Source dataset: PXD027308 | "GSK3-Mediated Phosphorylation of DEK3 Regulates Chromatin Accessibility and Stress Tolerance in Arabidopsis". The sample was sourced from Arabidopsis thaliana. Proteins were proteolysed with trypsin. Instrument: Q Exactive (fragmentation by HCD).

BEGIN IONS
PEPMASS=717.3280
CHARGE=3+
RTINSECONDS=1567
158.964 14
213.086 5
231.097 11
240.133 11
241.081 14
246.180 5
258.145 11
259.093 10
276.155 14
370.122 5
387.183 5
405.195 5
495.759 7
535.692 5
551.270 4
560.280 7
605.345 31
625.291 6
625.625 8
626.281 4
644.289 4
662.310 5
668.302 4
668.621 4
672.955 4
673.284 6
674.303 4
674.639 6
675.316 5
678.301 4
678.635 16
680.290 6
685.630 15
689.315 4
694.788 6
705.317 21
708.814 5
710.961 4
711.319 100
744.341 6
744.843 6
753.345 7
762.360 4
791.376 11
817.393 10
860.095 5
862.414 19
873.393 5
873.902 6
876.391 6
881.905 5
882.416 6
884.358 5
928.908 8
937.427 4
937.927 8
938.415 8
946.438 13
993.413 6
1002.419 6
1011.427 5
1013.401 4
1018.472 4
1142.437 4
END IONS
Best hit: EEEEKQEEEKAEEKEEK
Confidence in the match: near certain
Alternatives: -
Modifications: none; Error: +3.5 ppm; Share of listed intensity explained: 59%; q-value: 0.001; Measured neutral mass: 2148.962 Da
Matched peaks:
231.097: a2
241.081: b2-H2O
258.145: y2-H2O
259.093: b2
276.155: y2
370.122: b3-H2O
387.183: y3-H2O
405.195: y3
495.759: y8++
551.270: y9-H2O++
560.280: y9++
680.290: b11++
689.315: y11++
711.319: precursor-H2O+++
744.341: y12-H2O++
744.843: y12-NH3++
753.345: y12++
791.376: y6
817.393: y13++
862.414: y7
873.393: b14++
873.902: b14++ 13C
881.905: y14++
884.358: b7-H2O
928.908: b15-H2O++
937.427: y15-H2O++
937.927: b15++
946.438: y15++
993.413: b16-H2O++
1002.419: b16++
1013.401: b8-H2O
1142.437: b9-H2O